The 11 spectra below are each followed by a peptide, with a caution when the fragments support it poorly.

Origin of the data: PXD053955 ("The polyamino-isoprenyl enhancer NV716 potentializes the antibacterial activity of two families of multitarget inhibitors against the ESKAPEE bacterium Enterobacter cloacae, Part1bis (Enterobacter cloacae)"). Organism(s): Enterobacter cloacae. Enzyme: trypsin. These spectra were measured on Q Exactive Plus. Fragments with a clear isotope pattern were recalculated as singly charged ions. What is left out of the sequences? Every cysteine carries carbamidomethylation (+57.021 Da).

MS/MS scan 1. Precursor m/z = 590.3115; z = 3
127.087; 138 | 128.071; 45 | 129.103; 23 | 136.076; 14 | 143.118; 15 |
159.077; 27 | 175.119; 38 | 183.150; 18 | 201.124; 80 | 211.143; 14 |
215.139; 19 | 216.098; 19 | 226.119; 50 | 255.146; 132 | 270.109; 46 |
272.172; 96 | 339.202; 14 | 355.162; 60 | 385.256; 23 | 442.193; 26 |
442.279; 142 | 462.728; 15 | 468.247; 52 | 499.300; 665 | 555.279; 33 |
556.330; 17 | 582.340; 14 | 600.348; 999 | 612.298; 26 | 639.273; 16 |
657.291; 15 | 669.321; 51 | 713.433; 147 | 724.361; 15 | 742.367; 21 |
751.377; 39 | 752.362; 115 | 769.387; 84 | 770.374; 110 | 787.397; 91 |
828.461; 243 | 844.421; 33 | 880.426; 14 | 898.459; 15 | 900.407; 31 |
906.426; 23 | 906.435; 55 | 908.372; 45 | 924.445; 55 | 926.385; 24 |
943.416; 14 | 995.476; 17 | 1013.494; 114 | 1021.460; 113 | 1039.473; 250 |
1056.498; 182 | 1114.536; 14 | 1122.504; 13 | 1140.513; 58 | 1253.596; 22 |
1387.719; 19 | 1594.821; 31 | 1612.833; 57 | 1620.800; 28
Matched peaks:
- 175.119: y1
- 272.172: y2
- 385.256: y3
- 442.279: y4
- 499.300: y5
- 600.348: y6
- 713.433: y7
- 828.461: y8
- 211.143: b2
- 339.202: b3
- 468.247: b4
- 555.279: b5
- 612.298: b6
- 669.321: b7
- 770.374: b8
- 1056.498: b10
- 1594.821: b16
- 255.146: y2-NH3
- 582.340: y6-H2O
- 752.362: b8-H2O
- 924.445: b9-NH3
- 462.728: b9-NH3^2
- 1039.473: b10-NH3
- 1253.596: b12-NH3
- 183.150: a2
- 742.367: a8
- 159.077: int. GT
- 215.139: int. IT
- 216.098: int. GGT
- 226.119: int. PQ
- 355.162: int. PQE
- 442.193: int. PQES
Plausible peptides: {"IPQESGGTK(carb)DITGGLPR": "90%"}

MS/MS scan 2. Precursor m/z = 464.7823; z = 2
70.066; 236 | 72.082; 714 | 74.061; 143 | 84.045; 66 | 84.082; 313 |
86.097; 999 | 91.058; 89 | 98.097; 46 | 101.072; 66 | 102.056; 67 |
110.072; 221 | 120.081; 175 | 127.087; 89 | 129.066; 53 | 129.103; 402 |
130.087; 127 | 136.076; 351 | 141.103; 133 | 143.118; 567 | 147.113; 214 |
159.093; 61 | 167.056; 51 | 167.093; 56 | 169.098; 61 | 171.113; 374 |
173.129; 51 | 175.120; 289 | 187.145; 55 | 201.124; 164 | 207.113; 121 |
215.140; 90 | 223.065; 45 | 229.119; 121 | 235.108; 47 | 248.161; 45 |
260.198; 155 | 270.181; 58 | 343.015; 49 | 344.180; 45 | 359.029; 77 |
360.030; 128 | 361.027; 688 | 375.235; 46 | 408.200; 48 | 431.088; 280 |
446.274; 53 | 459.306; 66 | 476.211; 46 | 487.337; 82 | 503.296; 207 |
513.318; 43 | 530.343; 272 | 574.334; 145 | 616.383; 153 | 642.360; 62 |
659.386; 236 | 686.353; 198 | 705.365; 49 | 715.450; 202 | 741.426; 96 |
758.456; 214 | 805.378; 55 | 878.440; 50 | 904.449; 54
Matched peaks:
- 147.113: y1
- 616.383: y5
- 758.456: y7
- 171.113: b2
- 129.103: y1-H2O
- 130.087: y1-NH3
- 741.426: y7-NH3
- 143.118: a2
- 72.082: imm(V)
- 84.045: imm(Q-NH3)
- 84.082: imm(K-NH3)
- 101.072: imm(Q)
Plausible peptides: {"VAAANKQVK": "35%", "LGAVLEK(carb)R": "20%", "LGVALEK(carb)R": "5%"}

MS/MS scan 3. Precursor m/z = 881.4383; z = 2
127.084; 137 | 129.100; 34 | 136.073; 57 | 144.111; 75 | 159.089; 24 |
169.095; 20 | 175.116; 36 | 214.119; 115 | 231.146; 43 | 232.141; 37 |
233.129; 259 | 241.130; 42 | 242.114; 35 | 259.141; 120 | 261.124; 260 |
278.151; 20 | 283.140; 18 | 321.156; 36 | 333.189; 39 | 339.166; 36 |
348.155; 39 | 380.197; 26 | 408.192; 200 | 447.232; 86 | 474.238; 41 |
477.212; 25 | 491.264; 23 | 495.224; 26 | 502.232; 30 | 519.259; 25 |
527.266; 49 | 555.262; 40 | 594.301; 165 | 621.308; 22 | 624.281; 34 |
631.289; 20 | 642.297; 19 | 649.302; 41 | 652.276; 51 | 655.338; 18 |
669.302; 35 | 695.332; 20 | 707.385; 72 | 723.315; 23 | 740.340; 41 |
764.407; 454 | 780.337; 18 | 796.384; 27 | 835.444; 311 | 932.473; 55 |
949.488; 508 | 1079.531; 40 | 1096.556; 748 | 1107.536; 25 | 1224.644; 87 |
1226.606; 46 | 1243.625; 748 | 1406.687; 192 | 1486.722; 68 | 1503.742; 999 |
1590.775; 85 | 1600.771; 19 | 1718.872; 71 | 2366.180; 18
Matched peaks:
- 232.141: y2
- 333.189: y3
- 447.232: y4
- 594.301: y5
- 707.385: y6
- 764.407: y7
- 835.444: y8
- 949.488: y9
- 1096.556: y10
- 1243.625: y11
- 1406.687: y12
- 1503.742: y13
- 1590.775: y14
- 259.141: b2
- 519.259: b4
- 1079.531: y10-NH3
- 1226.606: y11-NH3
- 695.332: y12-NH3^2
- 1486.722: y13-NH3
- 241.130: b2-H2O
- 242.114: b2-NH3
- 339.166: b3-NH3
- 502.232: b4-NH3
- 649.302: b5-NH3
- 231.146: a2
- 491.264: a4
- 233.129: int. PY-CO
- 261.124: int. PY
- 348.155: int. SPY
- 408.192: int. PYF
- 495.224: int. SPYF
- 555.262: int. PYFF
- 669.302: int. PYFFN
- 740.340: int. PYFFNA
Plausible peptides: {"(carb)-KSPYFFNAGLFNTGR": "60%", "K(carb)SPYFFNAGLFNTGR": "30%"}

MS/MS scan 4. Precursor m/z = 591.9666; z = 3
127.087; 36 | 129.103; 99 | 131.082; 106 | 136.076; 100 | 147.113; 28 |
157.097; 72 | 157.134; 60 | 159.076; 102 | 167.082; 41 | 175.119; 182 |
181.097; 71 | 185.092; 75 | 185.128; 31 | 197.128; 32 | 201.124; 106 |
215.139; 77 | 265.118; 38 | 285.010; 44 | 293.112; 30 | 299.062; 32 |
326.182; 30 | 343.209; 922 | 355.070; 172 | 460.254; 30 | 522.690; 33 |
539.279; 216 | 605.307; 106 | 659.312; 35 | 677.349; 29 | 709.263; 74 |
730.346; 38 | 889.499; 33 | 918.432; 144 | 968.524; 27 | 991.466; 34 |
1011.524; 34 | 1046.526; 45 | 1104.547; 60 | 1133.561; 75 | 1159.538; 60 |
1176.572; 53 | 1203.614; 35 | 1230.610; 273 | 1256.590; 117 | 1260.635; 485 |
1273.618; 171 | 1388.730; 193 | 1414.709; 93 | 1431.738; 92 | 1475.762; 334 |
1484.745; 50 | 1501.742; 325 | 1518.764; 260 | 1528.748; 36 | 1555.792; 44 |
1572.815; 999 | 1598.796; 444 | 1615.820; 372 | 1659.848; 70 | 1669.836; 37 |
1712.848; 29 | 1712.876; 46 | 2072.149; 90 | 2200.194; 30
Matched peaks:
- 175.119: y1
- 343.209: y3
- 605.307: y5
- 991.466: y8
- 1104.547: y9
- 1203.614: y10
- 1260.635: y11
- 1518.764: y13
- 1615.820: y14
- 539.279: y14^3
- 159.076: b2
- 1528.748: b14
- 326.182: y3-NH3
- 1501.742: y13-NH3
- 1598.796: y14-NH3
- 131.082: a2
- 129.103: int. GV-CO
- 157.097: int. GV
- 167.082: int. SP-H2O
- 185.092: int. SP
Plausible peptides: {"ASPSK(carb)GVIRDDFDPAR": "80%"}

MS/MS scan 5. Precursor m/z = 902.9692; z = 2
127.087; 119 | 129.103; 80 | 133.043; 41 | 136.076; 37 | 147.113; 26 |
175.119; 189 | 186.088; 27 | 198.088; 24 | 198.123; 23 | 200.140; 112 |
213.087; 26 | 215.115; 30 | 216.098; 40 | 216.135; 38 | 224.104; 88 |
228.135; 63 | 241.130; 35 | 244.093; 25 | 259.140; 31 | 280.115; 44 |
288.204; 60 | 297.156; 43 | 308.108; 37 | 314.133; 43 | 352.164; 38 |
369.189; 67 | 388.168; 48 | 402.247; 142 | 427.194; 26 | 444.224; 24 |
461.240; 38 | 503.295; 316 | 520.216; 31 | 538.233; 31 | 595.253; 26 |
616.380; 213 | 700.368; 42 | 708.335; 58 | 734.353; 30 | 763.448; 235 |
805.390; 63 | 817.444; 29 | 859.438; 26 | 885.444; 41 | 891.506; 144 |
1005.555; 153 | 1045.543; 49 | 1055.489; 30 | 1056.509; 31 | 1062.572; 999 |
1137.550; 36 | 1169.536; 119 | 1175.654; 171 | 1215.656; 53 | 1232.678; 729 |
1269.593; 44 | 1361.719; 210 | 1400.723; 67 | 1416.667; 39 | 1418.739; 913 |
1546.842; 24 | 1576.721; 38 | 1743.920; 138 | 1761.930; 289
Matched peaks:
- 175.119: y1
- 288.204: y2
- 402.247: y3
- 503.295: y4
- 616.380: y5
- 763.448: y6
- 891.506: y7
- 1005.555: y8
- 1062.572: y9
- 1175.654: y10
- 1232.678: y11
- 1361.719: y12
- 1418.739: y13
- 216.098: b3
- 444.224: b5
- 1045.543: y9-NH3
- 1215.656: y11-NH3
- 1400.723: y13-H2O
- 198.088: b3-H2O
- 369.189: b4-H2O
- 427.194: b5-NH3
- 200.140: int. NI-CO
- 228.135: int. NI
- 241.130: int. SK(carb)-H2O
- 244.093: int. GEG
- 259.140: int. SK(carb)
Plausible peptides: {"GASK(carb)GEGLGNQFLTNIR": "90%"}

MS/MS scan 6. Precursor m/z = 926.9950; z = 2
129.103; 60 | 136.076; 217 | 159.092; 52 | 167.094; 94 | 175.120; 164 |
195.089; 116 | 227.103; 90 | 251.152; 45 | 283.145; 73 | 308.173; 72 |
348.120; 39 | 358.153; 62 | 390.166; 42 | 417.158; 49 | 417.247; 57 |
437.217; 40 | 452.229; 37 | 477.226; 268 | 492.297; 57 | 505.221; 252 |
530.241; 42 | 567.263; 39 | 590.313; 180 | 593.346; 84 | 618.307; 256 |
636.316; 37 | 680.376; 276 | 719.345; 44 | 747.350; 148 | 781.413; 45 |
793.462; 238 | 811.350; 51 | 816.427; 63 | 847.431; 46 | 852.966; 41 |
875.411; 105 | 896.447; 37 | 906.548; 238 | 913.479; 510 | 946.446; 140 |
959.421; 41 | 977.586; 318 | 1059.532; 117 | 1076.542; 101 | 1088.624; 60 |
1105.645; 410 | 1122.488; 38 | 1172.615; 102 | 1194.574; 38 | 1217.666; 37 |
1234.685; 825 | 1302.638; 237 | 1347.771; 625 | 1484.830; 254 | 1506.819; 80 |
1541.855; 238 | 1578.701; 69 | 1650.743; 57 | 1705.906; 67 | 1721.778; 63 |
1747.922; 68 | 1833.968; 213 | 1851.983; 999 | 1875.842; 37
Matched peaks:
- 175.120: y1
- 492.297: y4
- 593.346: y5
- 680.376: y6
- 793.462: y7
- 906.548: y8
- 977.586: y9
- 1105.645: y10
- 1234.685: y11
- 1347.771: y12
- 1484.830: y13
- 1541.855: y14
- 852.966: y15^2
- 505.221: b4
- 618.307: b5
- 747.350: b6
- 875.411: b7
- 946.446: b8
- 1059.532: b9
- 1172.615: b10
- 1088.624: y10-NH3
- 1217.666: y11-NH3
- 283.145: a2
- 477.226: a4
- 590.313: a5
- 719.345: a6
- 1851.983: precursor
- 167.094: int. GH-CO
- 195.089: int. GH
- 251.152: int. HL
- 308.173: int. GHL
- 358.153: int. YGH
- 437.217: int. GHLE
- 136.076: imm(Y)
Plausible peptides: {"FYGHLEQALLSTGFIR selected as M+1": "99%"}

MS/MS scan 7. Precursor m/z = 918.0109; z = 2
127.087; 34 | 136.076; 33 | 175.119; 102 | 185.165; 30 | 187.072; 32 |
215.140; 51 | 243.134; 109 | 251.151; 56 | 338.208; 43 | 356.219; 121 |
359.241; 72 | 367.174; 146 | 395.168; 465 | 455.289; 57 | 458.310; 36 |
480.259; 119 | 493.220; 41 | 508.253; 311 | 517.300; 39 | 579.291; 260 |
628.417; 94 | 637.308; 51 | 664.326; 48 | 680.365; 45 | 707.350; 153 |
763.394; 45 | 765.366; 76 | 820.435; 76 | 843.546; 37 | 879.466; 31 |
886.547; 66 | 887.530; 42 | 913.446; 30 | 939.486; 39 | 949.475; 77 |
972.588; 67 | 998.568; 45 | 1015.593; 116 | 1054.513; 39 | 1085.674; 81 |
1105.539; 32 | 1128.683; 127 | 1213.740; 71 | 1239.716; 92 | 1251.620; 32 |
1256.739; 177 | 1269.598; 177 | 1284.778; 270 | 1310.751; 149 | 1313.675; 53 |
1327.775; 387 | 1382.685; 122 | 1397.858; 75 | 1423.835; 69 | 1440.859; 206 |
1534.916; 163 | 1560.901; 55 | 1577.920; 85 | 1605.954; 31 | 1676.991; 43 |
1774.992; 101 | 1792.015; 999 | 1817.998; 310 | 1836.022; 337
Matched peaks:
- 175.119: y1
- 359.241: y3
- 458.310: y4
- 628.417: y6
- 886.547: y8
- 1015.593: y9
- 1128.683: y10
- 1256.739: y11
- 1327.775: y12
- 1440.859: y13
- 1577.920: y14
- 187.072: b2
- 395.168: b4
- 508.253: b5
- 579.291: b6
- 707.350: b7
- 820.435: b8
- 949.475: b9
- 998.568: y9-NH3
- 1239.716: y11-NH3
- 1310.751: y12-NH3
- 1423.835: y13-NH3
- 1560.901: y14-NH3
- 367.174: a4
- 480.259: a5
- 215.140: int. LE-CO
- 243.134: int. LE
- 251.151: int. HL
Plausible peptides: {"DAAHLAQLESK(carb)GLVALR": "65%"}

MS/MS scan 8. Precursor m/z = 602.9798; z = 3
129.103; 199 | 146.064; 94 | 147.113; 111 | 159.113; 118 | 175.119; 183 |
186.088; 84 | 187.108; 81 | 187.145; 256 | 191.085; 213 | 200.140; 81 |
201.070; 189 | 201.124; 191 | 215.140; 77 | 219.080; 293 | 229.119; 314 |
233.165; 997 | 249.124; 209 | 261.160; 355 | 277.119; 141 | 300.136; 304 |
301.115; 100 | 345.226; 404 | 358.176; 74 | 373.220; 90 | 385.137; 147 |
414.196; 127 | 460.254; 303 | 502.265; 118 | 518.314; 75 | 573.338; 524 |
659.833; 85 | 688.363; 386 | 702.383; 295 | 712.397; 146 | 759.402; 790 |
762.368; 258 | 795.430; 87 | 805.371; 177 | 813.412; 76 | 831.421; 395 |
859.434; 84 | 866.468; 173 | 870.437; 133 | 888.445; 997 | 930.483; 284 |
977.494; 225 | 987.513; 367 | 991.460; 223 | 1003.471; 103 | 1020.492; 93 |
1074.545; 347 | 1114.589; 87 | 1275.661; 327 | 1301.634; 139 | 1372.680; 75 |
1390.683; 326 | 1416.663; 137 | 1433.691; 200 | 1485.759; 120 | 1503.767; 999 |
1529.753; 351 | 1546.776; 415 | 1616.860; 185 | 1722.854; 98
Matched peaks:
- 147.113: y1
- 805.371: y7
- 1020.492: y9
- 659.833: y12^2
- 1433.691: y13
- 1546.776: y14
- 261.160: b2
- 129.103: y1-H2O
- 1003.471: y9-NH3
- 1301.634: y12-NH3
- 1416.663: y13-NH3
- 1529.753: y14-NH3
- 233.165: a2
- 301.115: int. DAN
- 414.196: int. LDAN
Plausible peptides: {"FLLDANLSKGEGDK(carb)EK": "30%", "FLLDANLSK(carb)GEGDKEK": "5%"}

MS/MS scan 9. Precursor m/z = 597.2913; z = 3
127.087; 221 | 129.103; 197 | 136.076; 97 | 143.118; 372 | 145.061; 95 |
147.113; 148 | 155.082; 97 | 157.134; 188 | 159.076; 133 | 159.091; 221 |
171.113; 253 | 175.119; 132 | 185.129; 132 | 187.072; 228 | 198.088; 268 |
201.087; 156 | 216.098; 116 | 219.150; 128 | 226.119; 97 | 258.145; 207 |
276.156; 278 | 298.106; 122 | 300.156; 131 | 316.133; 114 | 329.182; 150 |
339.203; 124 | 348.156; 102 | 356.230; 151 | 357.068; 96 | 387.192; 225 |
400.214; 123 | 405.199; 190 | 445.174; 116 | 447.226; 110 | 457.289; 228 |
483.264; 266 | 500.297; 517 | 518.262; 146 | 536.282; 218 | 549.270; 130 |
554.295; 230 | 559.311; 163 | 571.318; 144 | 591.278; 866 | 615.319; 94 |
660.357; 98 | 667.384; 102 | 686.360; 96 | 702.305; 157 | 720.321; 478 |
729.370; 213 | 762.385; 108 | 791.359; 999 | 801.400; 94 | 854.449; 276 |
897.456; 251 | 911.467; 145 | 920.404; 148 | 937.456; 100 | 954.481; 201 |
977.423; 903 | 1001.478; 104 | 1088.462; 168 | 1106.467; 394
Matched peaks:
- 147.113: y1
- 276.156: y2
- 405.199: y3
- 591.278: y4
- 720.321: y5
- 791.359: y6
- 920.404: y7
- 977.423: y8
- 1106.467: y9
- 549.270: y14^3
- 145.061: b2
- 216.098: b3
- 329.182: b4
- 571.318: b6
- 129.103: y1-H2O
- 258.145: y2-H2O
- 387.192: y3-H2O
- 702.305: y5-H2O
- 1088.462: y9-H2O
- 198.088: b3-H2O
- 554.295: b6-NH3
- 667.384: b7-NH3
- 157.134: int. AL-CO
- 159.076: int. SA
- 185.129: int. AL
- 187.072: int. EG
- 201.087: int. EA
- 300.156: int. LEG
- 316.133: int. EW
- 356.230: int. ALK(carb)
- 445.174: int. EWE
- 159.091: imm(W)
Plausible peptides: {"GSALK(carb)ALEGEAEWEEK": "90%"}

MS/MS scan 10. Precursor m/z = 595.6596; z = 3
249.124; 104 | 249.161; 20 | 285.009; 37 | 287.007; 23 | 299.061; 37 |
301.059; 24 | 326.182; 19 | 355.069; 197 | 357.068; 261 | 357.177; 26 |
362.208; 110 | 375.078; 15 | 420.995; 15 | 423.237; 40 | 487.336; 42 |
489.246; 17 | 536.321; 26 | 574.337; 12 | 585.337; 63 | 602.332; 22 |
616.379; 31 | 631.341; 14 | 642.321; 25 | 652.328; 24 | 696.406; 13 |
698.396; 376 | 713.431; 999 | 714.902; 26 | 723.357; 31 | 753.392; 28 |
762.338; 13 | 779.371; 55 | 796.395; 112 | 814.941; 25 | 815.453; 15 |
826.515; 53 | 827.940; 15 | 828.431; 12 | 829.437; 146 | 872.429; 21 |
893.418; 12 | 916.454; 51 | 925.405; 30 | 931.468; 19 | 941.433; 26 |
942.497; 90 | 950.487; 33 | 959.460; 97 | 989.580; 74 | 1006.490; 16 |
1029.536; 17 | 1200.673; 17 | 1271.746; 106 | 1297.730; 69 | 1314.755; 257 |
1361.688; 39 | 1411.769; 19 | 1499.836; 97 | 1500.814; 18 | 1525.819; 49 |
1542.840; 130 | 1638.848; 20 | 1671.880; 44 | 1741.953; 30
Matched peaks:
- 487.336: y4
- 616.379: y5
- 713.431: y6
- 826.515: y7
- 989.580: y8
- 1314.755: y11
- 714.902: y12^2
- 1542.840: y13
- 1671.880: y14
- 357.177: b3
- 796.395: b7
- 959.460: b8
- 1638.848: b14
- 696.406: y6-NH3
- 1200.673: y10-NH3
- 1297.730: y11-NH3
- 1411.769: y12-NH3
- 1525.819: y13-NH3
- 827.940: y14-NH3^2
- 779.371: b7-NH3
- 931.468: a8
- 326.182: int. PGK(carb)
- 489.246: int. PGK(carb)Y
- 602.332: int. PGK(carb)YI
- 828.431: y14-NH3^2 iso1
Plausible peptides: {"LENNPGK(carb)YIPEALRK": "85%"}

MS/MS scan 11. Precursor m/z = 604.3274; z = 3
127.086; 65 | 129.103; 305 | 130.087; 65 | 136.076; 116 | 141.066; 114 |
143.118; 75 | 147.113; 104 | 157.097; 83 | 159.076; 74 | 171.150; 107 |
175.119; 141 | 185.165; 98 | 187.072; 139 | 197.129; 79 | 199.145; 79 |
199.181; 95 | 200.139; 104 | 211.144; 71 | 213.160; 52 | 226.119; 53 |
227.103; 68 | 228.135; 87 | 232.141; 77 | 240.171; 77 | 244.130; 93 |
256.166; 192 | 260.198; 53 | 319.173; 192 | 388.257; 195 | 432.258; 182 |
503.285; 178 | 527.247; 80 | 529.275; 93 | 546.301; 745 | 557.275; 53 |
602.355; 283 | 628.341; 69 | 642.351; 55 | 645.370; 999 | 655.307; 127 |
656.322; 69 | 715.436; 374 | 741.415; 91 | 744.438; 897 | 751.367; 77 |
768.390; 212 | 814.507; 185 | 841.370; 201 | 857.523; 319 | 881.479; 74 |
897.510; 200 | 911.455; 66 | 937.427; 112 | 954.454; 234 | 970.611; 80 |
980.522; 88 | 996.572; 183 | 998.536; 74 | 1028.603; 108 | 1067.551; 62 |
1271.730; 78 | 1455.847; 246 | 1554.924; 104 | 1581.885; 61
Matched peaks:
- 175.119: y1
- 232.141: y2
- 319.173: y3
- 432.258: y4
- 546.301: y5
- 645.370: y6
- 744.438: y7
- 857.523: y8
- 970.611: y9
- 187.072: b2
- 841.370: b7
- 954.454: b8
- 529.275: y5-NH3
- 628.341: y6-NH3
- 937.427: b8-NH3
- 159.076: a2
- 171.150: int. VV-CO
- 185.165: int. LV-CO
- 199.145: int. VV
- 200.139: int. NL-CO
- 213.160: int. LV
- 227.103: int. PE
- 228.135: int. NL
- 527.247: int. PEK(carb)E
- 655.307: int. PEK(carb)EQ
- 768.390: int. PEK(carb)EQL
Plausible peptides: {"ADPEK(carb)EQLLVVNLSGR": "85%"}